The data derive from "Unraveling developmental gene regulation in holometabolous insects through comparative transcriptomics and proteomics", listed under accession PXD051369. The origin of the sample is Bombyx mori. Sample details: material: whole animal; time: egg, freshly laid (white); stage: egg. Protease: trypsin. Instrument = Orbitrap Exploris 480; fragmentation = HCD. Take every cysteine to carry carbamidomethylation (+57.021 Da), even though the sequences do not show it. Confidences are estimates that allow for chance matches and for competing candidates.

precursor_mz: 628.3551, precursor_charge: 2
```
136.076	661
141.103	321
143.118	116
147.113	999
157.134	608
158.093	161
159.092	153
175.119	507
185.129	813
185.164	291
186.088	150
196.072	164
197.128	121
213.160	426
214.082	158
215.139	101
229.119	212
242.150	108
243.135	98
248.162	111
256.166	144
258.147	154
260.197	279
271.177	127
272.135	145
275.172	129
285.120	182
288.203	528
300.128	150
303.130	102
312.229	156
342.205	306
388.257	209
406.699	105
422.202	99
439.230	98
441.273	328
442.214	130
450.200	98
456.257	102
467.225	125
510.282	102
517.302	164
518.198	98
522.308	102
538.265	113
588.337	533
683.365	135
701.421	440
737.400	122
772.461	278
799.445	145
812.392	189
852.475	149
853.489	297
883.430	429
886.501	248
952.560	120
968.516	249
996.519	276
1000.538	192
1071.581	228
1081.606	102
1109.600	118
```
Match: LAANNALAELQK
Certainty: 0.99
Could also be: none close
Modifications: none
Monoisotopic mass: 1254.6932 Da
Explained intensity: 40%
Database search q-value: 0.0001
Order not fixed by the main ion series: L1-A2
Ions assigned: y1 at 147.113 | y2 at 275.172 | y3 at 388.257 | y4 at 517.302 | y5 at 588.337 | y6 at 701.421 | y7 at 772.461 | y8 at 886.501 | y9 at 1000.538 | y10 at 1071.581 | b2 at 185.129 | b3 at 256.166 | b11 at 1109.600 | y2-NH3 at 258.147 | y6-H2O^2 at 342.205 | b5-NH3 at 467.225 | b6-NH3 at 538.265 | a2 at 157.134 | a11 at 1081.606